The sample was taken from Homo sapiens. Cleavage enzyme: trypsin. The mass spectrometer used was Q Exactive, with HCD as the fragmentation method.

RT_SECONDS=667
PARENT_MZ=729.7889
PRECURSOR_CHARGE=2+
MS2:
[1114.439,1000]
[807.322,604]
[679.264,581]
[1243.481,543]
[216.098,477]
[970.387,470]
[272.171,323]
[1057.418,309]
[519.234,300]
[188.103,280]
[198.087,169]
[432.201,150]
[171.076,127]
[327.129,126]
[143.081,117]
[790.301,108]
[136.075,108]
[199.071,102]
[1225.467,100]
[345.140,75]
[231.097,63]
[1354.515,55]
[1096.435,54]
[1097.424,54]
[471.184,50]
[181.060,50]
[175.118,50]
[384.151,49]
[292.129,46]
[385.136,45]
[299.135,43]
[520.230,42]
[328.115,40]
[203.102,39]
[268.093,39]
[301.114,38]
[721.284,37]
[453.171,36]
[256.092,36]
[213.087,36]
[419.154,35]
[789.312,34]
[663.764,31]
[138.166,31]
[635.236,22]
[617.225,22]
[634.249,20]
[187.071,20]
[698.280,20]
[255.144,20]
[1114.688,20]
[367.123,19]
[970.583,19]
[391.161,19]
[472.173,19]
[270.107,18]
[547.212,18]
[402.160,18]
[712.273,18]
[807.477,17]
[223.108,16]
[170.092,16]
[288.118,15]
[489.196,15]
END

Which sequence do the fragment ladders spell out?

Given a precursor m/z of 729.7889 and a charge of 2+, the neutral mass equals 1457.563 Da.

y fragments, read from the C-terminus, starting with one water and one proton (19.018):
y1 175.118: +156.100 = R
y2 272.171: +97.053 = P
y3 432.201: +160.030 = C(+57.02)
y4 519.234: +87.033 = S
y5 679.264: +160.030 = C(+57.02)
y6 807.322: +128.058 = Q
y7 970.387: +163.065 = Y
y8 1057.418: +87.031 = S
y9 1114.439: +57.021 = G
y10 1243.481: +129.042 = E
Gap from the last y ion to MH+: 215.09 = tentatively N + T, or Q + S, order unknown

b series | from N-terminus | start H+ (1.007):
b2 216.098: +215.091 = tentatively N + T, or Q + S, order unknown
b3 345.140: +129.042 = E
b4 402.160: +57.020 = G
b5 489.196: +87.036 = S

These steps get as far as (215.091 Da)EGSYQC[+57.0215]SC[+57.0215]PR, leaving the gaps open.

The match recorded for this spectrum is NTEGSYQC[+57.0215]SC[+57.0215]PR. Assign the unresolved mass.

- NT: calculated 215.091, observed 215.091
Calculated mass 1457.566 Da; observed 1457.563 Da.

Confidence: 99%
Fragment ions: 136.075 Imm-Y, 175.118 y1, 187.071 internal EG, 188.103 a2, 198.087 b2-H2O, 199.071 b2-NH3, 203.102 internal TE-CO, 213.087 internal TE-H2O, 216.098 b2, 231.097 internal TE, 255.144 y2-NH3, 270.107 internal TEG-H2O, 272.171 y2, 288.118 internal TEG, 292.129 internal YQ, 327.129 b3-H2O, 328.115 b3-NH3, 345.140 b3, 384.151 b4-H2O, 385.136 b4-NH3, 402.160 b4, 432.201 y3, 471.184 b5-H2O, 489.196 b5, 519.234 y4, 634.249 b6-H2O, 663.764 y11-H2O(2+), 679.264 y5, 789.312 y6-H2O, 790.301 y6-NH3, 807.322 y6, 970.387 y7, 1057.418 y8, 1096.435 y9-H2O, 1114.439 y9, 1225.467 y10-H2O, 1243.481 y10